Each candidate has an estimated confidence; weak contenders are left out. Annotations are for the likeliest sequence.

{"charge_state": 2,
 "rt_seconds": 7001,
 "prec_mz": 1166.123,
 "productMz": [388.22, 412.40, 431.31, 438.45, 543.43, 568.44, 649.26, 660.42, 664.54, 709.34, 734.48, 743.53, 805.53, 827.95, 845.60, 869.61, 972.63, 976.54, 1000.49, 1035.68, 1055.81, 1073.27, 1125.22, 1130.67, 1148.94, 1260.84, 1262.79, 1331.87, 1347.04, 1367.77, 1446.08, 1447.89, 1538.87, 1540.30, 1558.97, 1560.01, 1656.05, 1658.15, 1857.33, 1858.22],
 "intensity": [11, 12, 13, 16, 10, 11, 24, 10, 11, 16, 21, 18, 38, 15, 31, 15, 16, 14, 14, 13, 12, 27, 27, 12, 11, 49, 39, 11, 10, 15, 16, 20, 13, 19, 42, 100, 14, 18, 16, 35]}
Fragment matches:
y4	388.22
y13	1260.84
y14 +A	1331.87
y15 +N	1446.08
y16 +L	1558.97
y17 +V	1658.15
b10	1000.49
y7-NH3	660.42
b14-H2O	1367.77
b16-NH3	1538.87
a10	972.63
Peptide: IGGTM[Oxidation]PTVLNAANEVAVAAFLAGK
ID confidence: probable, 90%
PTMs: oxidation on M5; Formula: C103H171N27O32S; Calculated monoisotopic mass: 2330.2304 Da; Cleavages seen: 6 of 23; Protein match: 1-deoxy-D-xylulose 5-phosphate reductoisomerase (dxr, O31753); Protein positions: 316-339

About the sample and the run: Material from Bacillus subtilis subsp. subtilis str. 168 was analysed. The sample: strain: 168; material: affinity pull-down eluate; extract: SDS-PAGE gel band, in-gel trypsin digest. enzyme=trypsin. The data were collected using CID fragmentation. Expect fragment mass errors of up to 0.5 m/z.